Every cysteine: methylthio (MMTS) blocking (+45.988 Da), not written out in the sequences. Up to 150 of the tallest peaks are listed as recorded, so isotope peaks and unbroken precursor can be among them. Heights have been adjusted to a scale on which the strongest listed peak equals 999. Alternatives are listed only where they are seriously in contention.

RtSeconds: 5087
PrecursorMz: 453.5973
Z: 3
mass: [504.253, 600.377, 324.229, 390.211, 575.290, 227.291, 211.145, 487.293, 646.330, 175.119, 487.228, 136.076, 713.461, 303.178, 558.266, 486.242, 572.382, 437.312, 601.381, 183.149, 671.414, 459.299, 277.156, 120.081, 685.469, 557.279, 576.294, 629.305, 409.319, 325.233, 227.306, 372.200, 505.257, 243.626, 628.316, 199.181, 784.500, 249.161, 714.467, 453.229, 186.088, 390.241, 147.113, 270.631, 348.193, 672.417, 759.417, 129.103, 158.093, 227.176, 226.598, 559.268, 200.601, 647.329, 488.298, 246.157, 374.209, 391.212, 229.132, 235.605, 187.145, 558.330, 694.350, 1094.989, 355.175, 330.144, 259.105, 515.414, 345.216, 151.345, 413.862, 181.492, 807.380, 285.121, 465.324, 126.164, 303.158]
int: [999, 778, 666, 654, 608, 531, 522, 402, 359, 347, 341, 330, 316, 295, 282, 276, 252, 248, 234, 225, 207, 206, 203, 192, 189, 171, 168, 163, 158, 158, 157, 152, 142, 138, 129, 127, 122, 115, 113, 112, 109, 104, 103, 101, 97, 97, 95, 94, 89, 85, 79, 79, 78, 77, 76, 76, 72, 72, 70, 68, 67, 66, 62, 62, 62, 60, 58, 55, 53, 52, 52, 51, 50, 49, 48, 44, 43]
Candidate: LPLIYLAANSGAR [near certain]
Theoretical neutral mass: 1357.7718 Da | Explained intensity: 82% | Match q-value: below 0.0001
Fragment assignments: 136.08 imm. Y; 158.09 y1-17; 175.12 y1; 183.15 a2; 186.09 internal-AN; 199.18 internal-LI-28; 211.15 b2; 227.18 internal-LI; 229.13 y2-17; 243.63 y5-18^2; 246.16 y2; 249.16 internal-IY-28; 259.11 internal-NSG; 277.16 internal-IY; 303.18 y3; 324.23 b3; 325.23 b3 isotope; 330.14 internal-ANSG; 348.19 internal-YLA; 372.20 y4-18; 390.21 y4; 390.24 internal-LIY; 391.21 y4 isotope; 409.32 a4; 437.31 b4; 486.24 y5-18; 487.23 y5-17; 487.29 internal-PLIY; 488.30 internal-PLIY isotope; 504.25 y5; 505.26 y5 isotope; 557.28 y6-18; 558.27 y6-17; 559.27 y6-17 isotope; 572.38 a5; 575.29 y6; 576.29 y6 isotope; 600.38 b5; 601.38 b5 isotope; 628.32 y7-18; 629.31 y7-17; 646.33 y7; 647.33 y7 isotope; 671.41 internal-PLIYLA; 672.42 internal-PLIYLA isotope; 685.47 a6; 713.46 b6; 714.47 b6 isotope; 759.42 y8; 784.50 b7

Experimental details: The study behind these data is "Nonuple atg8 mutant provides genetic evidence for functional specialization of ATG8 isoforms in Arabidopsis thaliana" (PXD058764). Taxonomy: Arabidopsis thaliana. The sample: strain: Col-0; material: seedlings, 7-day-old; extract: streptavidin pull-down of biotinylated proteins, on-bead trypsin digest. The protease here was trypsin. Run on Orbitrap Exploris 480, fragmented with HCD.